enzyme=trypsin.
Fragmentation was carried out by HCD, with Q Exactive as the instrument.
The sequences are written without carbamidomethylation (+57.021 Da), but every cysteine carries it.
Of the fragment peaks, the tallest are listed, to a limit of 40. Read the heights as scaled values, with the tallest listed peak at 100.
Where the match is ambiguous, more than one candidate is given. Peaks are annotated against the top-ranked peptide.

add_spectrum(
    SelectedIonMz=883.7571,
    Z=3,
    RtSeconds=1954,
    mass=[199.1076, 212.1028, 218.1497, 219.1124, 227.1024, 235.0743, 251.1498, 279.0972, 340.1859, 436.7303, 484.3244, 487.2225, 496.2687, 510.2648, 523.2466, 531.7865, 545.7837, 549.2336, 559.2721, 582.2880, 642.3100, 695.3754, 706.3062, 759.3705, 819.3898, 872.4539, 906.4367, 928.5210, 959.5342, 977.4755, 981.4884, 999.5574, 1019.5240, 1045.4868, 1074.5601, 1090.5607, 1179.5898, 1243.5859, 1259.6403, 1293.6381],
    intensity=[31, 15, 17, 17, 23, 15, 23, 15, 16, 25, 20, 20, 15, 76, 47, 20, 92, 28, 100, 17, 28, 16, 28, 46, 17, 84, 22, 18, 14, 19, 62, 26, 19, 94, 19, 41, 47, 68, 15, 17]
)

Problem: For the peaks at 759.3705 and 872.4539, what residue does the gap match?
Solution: Observed difference: 113.0834. Matching residue: leucine or isoleucine (L/I). Residue mass: 113.0841.

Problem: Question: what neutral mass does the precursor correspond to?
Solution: Computed: 2648.249 Da. Method: (m/z − 1.00728) × 3.

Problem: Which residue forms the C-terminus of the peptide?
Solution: Lysine, written K.

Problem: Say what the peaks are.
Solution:
199.1076  internal-PT
212.1028  internal-NP
218.1497  y2
219.1124  internal-FA
227.1024  internal-PE
235.0743  b2
340.1859  internal-PEI
436.7303  b8 2+
487.2225  internal-PEIM(+15.99)
510.2648  b9 2+
523.2466  y9 2+
545.7837  b10 2+
549.2336  b5
559.2721  y5
582.2880  b6-CH4SO
642.3100  y6-CH4SO
695.3754  b7-CH4SO
706.3062  y6
759.3705  b7
819.3898  y7
872.4539  b8
981.4884  y9-CH4SO
1019.5240  b9
1045.4868  y9
1090.5607  b10
1179.5898  y11-CH4SO
1243.5859  y11
1293.6381  y12-CH4SO

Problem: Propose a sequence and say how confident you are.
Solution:
- SM(+15.99)AKDPIIFAMANPTPEIM(+15.99)PDEAK | 99%

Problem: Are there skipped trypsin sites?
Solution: 1, after K4.

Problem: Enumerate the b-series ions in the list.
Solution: b2, b5, b7, b8, b9 and b10.